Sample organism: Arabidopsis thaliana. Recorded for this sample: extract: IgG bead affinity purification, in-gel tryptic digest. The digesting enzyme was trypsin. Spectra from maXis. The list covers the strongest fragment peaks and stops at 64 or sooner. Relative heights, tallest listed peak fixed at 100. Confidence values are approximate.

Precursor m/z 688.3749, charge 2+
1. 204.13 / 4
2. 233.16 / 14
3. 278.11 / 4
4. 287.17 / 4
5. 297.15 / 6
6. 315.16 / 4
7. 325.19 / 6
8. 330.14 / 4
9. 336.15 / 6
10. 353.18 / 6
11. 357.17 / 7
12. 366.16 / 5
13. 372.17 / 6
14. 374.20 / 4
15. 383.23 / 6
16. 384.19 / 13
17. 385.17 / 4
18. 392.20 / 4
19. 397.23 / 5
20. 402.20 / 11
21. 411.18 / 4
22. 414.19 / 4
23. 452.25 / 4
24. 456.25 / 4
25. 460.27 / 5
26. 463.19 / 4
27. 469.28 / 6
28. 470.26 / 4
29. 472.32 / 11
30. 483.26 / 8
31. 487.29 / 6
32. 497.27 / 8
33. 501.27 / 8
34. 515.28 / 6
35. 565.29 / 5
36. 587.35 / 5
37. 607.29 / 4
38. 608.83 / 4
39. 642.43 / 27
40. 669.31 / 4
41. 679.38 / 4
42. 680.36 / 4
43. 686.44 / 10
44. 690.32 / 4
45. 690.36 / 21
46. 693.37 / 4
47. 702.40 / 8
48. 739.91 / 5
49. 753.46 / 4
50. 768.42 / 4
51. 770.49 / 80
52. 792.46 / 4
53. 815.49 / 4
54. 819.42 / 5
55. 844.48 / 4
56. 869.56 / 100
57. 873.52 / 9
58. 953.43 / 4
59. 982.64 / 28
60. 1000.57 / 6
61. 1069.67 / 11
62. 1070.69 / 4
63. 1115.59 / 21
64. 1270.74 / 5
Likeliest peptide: FIDQGLIEELAK (0.90)
Modified residues: none | Explained intensity: 10% | Order taken from the database: F1-I2, Q4-G5, I7-E8, E9-K12
Ion assignments: 460.27 y4, 702.40 y6 +IE, 815.49 y7 +L, 1000.57 y9 +QG, 1115.59 y10 +D, 233.16 a2, 679.38 precursor-H2O^2